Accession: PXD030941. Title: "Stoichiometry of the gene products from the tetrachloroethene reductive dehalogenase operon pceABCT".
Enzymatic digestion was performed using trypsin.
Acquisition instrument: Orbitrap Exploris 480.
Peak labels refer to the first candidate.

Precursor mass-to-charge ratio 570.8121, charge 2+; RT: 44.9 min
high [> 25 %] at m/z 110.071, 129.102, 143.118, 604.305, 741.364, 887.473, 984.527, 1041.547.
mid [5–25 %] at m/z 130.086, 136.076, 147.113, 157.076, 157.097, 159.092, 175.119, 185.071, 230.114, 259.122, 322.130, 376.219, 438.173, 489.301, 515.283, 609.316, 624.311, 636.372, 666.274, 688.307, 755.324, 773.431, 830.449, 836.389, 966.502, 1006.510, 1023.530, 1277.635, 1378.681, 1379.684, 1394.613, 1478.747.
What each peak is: 147.113: y1 +K, 376.219: y3 +TQ, 489.301: y4 +L, 636.372: y5 +F, 773.431: y6 +H, 830.449: y7 +G, 887.473: y8 +G, 984.527: y9 +P, 1041.547: y10 +G, 157.097: b2 +VG, 130.086: y1-NH3, 1023.530: y10-H2O, 129.102: a2, 230.114: internal TQ, 609.316: internal PGGHFL, 110.071: imm. H
Best hit: VGPGGHFLTQK (confident, 99%)
Modified residues: none
Elemental formula: C52H81N15O14
Precursor error: +0.8 ppm
Cleavages seen: 9 of 10
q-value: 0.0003